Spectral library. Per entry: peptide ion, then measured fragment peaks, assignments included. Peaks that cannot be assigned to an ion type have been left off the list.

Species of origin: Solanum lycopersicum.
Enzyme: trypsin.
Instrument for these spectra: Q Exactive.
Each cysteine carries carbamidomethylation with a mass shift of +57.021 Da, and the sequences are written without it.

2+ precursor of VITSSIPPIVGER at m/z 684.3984
175.119	7	y1
185.165	30	a2
187.072	3	int. GE
213.160	21	b2
215.140	3	int. IT
258.108	6	int. TSS-H2O
276.119	3	int. TSS
308.198	1	int. IPP
314.209	5	b3
384.225	12	y7++
470.261	8	b5-H2O
484.276	1	y9++
569.810	2	y11-NH3++
670.391	4	y6
749.434	3	y7-H2O
750.419	8	y7-NH3
767.441	100	y7
880.526	12	y8
967.559	11	y9
1054.593	15	y10
1155.636	28	y11
Confidence: secure

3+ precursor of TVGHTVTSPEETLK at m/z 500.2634
110.072	32	immonium H
129.102	69	y1-H2O
130.086	29	y1-NH3
147.113	34	y1
167.094	6	int. GH-CO
173.129	100	a2
183.113	7	b2-H2O
195.088	25	int. GH
199.108	6	int. PE-CO
201.124	20	b2
227.103	19	int. PE
242.187	5	y2-H2O
278.125	7	int. GHT-H2O
296.136	8	int. GHT
356.147	16	int. PEE
358.695	51	y6++
361.245	11	y3
367.210	7	a4
395.205	8	b4
457.195	9	int. PEET
472.277	7	y4-H2O
478.242	24	b5-H2O
490.289	5	y4
496.252	19	b5
577.305	8	b6-H2O
595.322	6	b6
619.332	22	y5
716.385	53	y6
803.416	8	y7
Confidence: secure